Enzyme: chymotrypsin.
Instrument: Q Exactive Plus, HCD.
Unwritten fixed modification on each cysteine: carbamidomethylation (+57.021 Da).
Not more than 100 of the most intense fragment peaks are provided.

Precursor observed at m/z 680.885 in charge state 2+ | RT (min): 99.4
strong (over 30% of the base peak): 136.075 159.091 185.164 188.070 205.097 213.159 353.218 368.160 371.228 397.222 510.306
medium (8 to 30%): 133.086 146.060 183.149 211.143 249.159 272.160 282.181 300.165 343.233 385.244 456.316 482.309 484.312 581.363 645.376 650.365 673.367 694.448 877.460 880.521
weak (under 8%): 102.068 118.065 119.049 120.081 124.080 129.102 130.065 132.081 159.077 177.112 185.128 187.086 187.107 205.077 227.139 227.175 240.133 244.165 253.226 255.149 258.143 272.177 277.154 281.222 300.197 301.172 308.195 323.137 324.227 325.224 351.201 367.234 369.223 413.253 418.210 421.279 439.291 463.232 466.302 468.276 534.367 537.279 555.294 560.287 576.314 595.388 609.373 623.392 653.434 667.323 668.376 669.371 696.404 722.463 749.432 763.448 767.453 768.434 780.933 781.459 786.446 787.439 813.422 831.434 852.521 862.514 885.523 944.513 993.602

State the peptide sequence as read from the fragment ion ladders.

The precursor at m/z 680.885, charge 2+, has a neutral mass of 1359.755 Da.

Series: y; read from: C-terminus; start: water plus a proton (19.018):
y1 205.097: +186.079 = W
y2 368.160: +163.063 = Y
y4 667.323: +299.163 = a gap that could be L/I + W
y6 877.460: +210.137 = a gap that could be L/I + P
Delta mass, final y ion to intact peptide (MH+): 483.30 = an unresolved gap

b ions in order from the N-terminus, measured from a proton (1.007):
b2 213.159: +212.152 = a gap that could be L/I + V
b4 371.228: +158.069 = a gap that could be A + S, or G + T
b5 484.312: +113.084 = L/I
b6 581.363: +97.051 = P
b7 694.448: +113.085 = L/I
b8 880.521: +186.073 = W
b9 993.602: +113.081 = L/I
Last b ion to MH+ minus water: 349.15 = a gap that could be W + Y

Sequence with mass gaps: [212.152 Da][158.069 Da]LPLWLYW. L = Leu or Ile.

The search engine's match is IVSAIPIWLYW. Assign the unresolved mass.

The gap of 212.152 is IV, calculated 212.152.
The gap of 158.069 is SA, calculated 158.069.
The whole peptide comes to 1359.759 Da, against 1359.755 measured.

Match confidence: confident, 99%
Peak annotations:
205.097 → y1
368.160 → y2
667.323 → y4
877.460 → y6
213.159 → b2
371.228 → b4
484.312 → b5
581.363 → b6
694.448 → b7
880.521 → b8
993.602 → b9
187.086 → y1-H2O
463.232 → y3-H2O
282.181 → b3-H2O
353.218 → b4-H2O
466.302 → b5-H2O
862.514 → b8-H2O
185.164 → a2
343.233 → a4
456.316 → a5
159.077 → SA internal
183.149 → IP-CO internal
185.128 → AI internal
187.107 → VS internal
211.143 → IP internal
240.133 → VSA-H2O internal
249.159 → LY-CO internal
258.143 → VSA internal
272.160 → SAI internal
277.154 → LY internal
324.227 → IPI internal
397.222 → PIW internal
413.253 → IWL internal
510.306 → IPIW internal
576.314 → IWLY internal
673.367 → PIWLY internal
136.075 → immonium Y
159.091 → immonium W